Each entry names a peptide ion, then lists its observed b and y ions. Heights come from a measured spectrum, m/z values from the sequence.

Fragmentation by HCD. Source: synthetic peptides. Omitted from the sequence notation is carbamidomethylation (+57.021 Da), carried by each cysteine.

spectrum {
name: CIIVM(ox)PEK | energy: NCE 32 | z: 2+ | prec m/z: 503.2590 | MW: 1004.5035
| Product m/z | Int. [%] | assignment |
| --- | --- | --- |
| 147.113 | 10 | y1 |
| 274.122 | 47 | b2 |
| 276.155 | 4 | y2 |
| 373.208 | 79 | y3 |
| 387.206 | 10 | b3 |
| 486.274 | 5 | b4 |
| 520.244 | 26 | y4 |
| 619.312 | 43 | y5 |
| 633.310 | 2 | b5 |
| 732.396 | 100 | y6 |
| 845.480 | 8 | y7 |
}

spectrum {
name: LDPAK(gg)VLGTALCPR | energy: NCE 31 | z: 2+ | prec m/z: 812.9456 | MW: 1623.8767
| Product m/z | Int. [%] | assignment |
| --- | --- | --- |
| 229.118 | 3 | b2 |
| 272.172 | 7 | y2 |
| 326.171 | 2 | b3 |
| 397.208 | 3 | b4 |
| 432.202 | 8 | y3 |
| 545.286 | 5 | y4 |
| 614.845 | 7 | y10^2 |
| 616.324 | 7 | y5 |
| 639.346 | 10 | b5 |
| 650.364 | 3 | y11^2 |
| 698.890 | 100 | y12^2 |
| 717.371 | 9 | y6 |
| 738.414 | 9 | b6 |
| 756.404 | 7 | y13^2 |
| 774.393 | 47 | y7 |
| 851.499 | 6 | b7 |
| 887.477 | 53 | y8 |
| 986.545 | 46 | y9 |
| 1228.683 | 9 | y10 |
| 1299.720 | 4 | y11 |
| 1396.773 | 3 | y12 |
}

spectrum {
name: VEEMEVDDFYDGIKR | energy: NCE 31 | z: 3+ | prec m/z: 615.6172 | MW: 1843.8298
| Product m/z | Int. [%] | assignment |
| --- | --- | --- |
| 175.119 | 23 | y1 |
| 229.118 | 100 | b2 |
| 237.163 | 4 | y4^2 |
| 294.677 | 3 | y5^2 |
| 303.214 | 14 | y2 |
| 358.161 | 32 | b3 |
| 376.208 | 7 | y6^2 |
| 416.298 | 4 | y3 |
| 449.743 | 15 | y7^2 |
| 473.319 | 50 | y4 |
| 489.201 | 6 | b4 |
| 507.256 | 18 | y8^2 |
| 564.770 | 42 | y9^2 |
| 588.346 | 40 | y5 |
| 614.304 | 58 | y10^2 |
| 618.244 | 4 | b5 |
| 678.825 | 47 | y11^2 |
| 717.312 | 2 | b6 |
| 744.345 | 48 | y12^2 |
| 751.410 | 44 | y6 |
| 808.867 | 55 | y13^2 |
| 873.388 | 26 | y14^2 |
| 898.478 | 32 | y7 |
| 1013.505 | 28 | y8 |
| 1128.532 | 58 | y9 |
| 1227.600 | 27 | y10 |
| 1356.643 | 11 | y11 |
}